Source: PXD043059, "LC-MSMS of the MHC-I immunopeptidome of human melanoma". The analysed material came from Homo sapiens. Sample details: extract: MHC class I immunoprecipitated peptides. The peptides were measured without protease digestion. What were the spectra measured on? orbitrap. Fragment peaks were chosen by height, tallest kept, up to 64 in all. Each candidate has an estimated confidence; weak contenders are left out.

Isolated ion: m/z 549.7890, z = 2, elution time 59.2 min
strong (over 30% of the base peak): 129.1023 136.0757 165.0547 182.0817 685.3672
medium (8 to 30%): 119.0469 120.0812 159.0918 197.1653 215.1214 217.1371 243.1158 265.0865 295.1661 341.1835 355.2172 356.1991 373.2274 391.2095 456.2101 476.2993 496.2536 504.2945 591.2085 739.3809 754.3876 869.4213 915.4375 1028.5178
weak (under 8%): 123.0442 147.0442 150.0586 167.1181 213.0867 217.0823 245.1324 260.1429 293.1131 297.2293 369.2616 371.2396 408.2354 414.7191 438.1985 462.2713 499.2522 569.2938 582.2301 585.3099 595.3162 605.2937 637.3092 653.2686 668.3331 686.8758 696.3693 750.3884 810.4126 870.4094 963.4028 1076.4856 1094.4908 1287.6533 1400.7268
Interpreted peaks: 150.0586: y1, 265.0865: y2, 637.3092: y5, 750.3884: y6, 462.2713: b4, 136.0757: imm(Y)
Rank 1: YGKIKMIDM [90%]
Chemical formula: C49H83N11O13S2
Precursor mass error: +1.9 ppm
Bond coverage: 4 of 8
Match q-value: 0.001
Protein's organism: Homo sapiens
Precursor neutral mass: 1097.563 Da
Stretches of unproven order: Y1-K3, K5-I7